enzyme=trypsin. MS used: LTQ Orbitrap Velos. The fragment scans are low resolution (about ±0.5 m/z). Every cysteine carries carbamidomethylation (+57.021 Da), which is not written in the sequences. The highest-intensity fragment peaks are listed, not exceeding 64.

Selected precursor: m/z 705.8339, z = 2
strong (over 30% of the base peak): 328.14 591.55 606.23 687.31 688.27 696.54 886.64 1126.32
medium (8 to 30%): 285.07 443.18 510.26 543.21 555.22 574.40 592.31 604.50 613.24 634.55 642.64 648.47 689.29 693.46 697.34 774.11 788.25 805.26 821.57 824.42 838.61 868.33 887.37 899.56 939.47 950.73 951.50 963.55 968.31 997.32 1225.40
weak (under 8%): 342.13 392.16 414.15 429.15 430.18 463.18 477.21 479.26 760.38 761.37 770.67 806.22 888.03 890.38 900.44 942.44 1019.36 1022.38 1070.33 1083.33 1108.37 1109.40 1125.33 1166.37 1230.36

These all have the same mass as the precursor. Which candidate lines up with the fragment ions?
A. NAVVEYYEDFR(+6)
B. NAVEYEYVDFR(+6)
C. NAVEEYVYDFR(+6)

Best fit: C
A count of matched b and y ions gives 10 for A, 12 for B and 16 for C.

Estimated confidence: confident, 99%
Fragment annotation: 328.14 = y2+; 443.18 = y3+; 606.23 = y4+; 868.33 = y6+; 997.32 = y7+; 1126.32 = y8+; 1225.40 = y9+; 613.24 = y9++; 285.07 = b3+; 414.15 = b4+; 543.21 = b5+; 805.26 = b7+; 968.31 = b8+; 1083.33 = b9+; 1230.36 = b10+; 1108.37 = y8-H2O+; 1109.40 = y8-NH3+; 788.25 = b7-NH3+; 688.27 = y5-NH3+ or b6-H2O+; 696.54 = parent-H2O++; 806.22 = b7+ iso1